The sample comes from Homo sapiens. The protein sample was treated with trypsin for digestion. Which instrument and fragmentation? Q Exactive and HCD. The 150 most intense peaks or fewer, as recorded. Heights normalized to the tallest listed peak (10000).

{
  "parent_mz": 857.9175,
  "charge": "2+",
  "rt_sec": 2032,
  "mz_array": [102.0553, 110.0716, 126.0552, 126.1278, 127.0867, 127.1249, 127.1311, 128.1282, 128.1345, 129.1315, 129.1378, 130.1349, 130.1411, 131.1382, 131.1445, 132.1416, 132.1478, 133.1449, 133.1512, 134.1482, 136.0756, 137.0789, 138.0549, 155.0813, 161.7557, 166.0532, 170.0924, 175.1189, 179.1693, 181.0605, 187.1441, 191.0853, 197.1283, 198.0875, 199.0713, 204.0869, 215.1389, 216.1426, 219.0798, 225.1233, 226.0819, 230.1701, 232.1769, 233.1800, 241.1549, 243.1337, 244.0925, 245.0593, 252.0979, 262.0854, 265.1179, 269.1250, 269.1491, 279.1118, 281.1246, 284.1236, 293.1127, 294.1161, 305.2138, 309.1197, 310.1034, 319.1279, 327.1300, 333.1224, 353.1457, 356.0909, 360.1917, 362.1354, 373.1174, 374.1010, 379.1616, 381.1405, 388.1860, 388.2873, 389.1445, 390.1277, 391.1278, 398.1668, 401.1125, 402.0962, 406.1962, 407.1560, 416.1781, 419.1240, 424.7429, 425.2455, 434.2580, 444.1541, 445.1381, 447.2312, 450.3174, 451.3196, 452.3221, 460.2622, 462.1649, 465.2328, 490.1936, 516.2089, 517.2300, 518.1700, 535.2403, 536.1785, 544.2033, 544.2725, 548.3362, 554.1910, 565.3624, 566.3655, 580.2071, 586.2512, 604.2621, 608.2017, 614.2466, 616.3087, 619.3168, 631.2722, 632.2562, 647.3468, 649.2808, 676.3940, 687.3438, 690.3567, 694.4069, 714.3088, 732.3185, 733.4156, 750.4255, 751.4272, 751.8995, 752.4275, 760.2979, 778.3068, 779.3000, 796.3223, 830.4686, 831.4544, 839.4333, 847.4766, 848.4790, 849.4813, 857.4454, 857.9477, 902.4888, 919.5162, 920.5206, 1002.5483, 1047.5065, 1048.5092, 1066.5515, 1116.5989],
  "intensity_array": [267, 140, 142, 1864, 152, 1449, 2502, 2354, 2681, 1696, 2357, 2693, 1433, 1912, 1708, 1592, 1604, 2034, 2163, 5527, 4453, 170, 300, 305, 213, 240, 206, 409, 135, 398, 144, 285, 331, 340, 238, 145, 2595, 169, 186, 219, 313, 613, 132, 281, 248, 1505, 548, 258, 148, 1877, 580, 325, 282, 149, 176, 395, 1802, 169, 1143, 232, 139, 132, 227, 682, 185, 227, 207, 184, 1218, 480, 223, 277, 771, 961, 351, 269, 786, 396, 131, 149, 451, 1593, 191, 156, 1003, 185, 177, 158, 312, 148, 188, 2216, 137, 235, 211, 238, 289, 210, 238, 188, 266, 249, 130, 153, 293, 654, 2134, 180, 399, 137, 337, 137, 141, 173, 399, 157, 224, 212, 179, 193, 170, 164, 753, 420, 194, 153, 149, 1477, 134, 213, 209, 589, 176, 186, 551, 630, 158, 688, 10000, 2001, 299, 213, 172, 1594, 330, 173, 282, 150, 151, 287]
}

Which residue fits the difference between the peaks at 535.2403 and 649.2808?
For a gap of 114.0405, the match is asparagine (N), with residue mass 114.0429.

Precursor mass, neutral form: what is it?
First m/z − 1.00728, then × 2: 1713.820 Da.

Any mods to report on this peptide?
Yes. On the peptide: oxidation on M6 and a TMTpro tag on K12.

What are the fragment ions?
102.0553 a1 | 126.1278 reporter ion | 127.0867 int PG-CO | 127.1249 reporter ion | 127.1311 reporter ion | 128.1282 reporter ion | 128.1345 reporter ion | 129.1315 reporter ion | 129.1378 reporter ion | 130.1349 reporter ion | 130.1411 reporter ion | 131.1382 reporter ion | 131.1445 reporter ion | 132.1416 reporter ion | 132.1478 reporter ion | 133.1449 reporter ion | 133.1512 reporter ion | 134.1482 reporter ion | 136.0756 imm Y | 137.0789 imm Y 13C | 155.0813 int PG | 191.0853 int M(ox)A-CO | 215.1389 a2 | 216.1426 a2 13C | 219.0798 int M(ox)A | 225.1233 b2-H2O | 226.0819 int EN-H2O | 243.1337 b2 | 244.0925 int EN | 262.0854 int NM(ox) | 265.1179 int YE-CO | 284.1236 int PGE | 293.1127 int YE | 294.1161 int YE 13C | 305.2138 intact tag | 333.1224 int NM(ox)A | 373.1174 int ENM(ox)-H2O | 388.1860 b3-H2O | 389.1445 int YEN-H2O | 391.1278 int ENM(ox) | 398.1668 int PGEN | 406.1962 b3 | 407.1560 int YEN | 451.3196 y1 | 452.3221 y1 13C | 460.2622 y6^2+ | 462.1649 int ENM(ox)A | 517.2300 b4-H2O | 535.2403 b4 | 548.3362 y2-NH3 | 554.1910 int YENM(ox) | 565.3624 y2 | 566.3655 y2 13C | 631.2722 b5-H2O | 632.2562 b5-NH3 | 649.2808 b5 | 676.3940 y3-H2O | 694.4069 y3 | 732.3185 b6-CH4SO | 733.4156 y4-H2O | 751.4272 y4 | 752.4275 y4 13C | 778.3068 b6-H2O | 796.3223 b6 | 830.4686 y5-H2O | 831.4544 y5-NH3 | 848.4790 y5 | 849.4813 y5 13C | 902.4888 y6-NH3 | 919.5162 y6 | 920.5206 y6 13C | 1002.5483 y7-CH4SO | 1066.5515 y7 | 1116.5989 y8-CH4SO

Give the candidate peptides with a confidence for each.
{"EIYENM(ox)APGENK(tmtpro)": "almost certain"}

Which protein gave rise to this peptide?
26S proteasome non-ATPase regulatory subunit 2 (PSMD2, Q13200), residues 108 to 119.

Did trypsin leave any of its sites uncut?
Zero.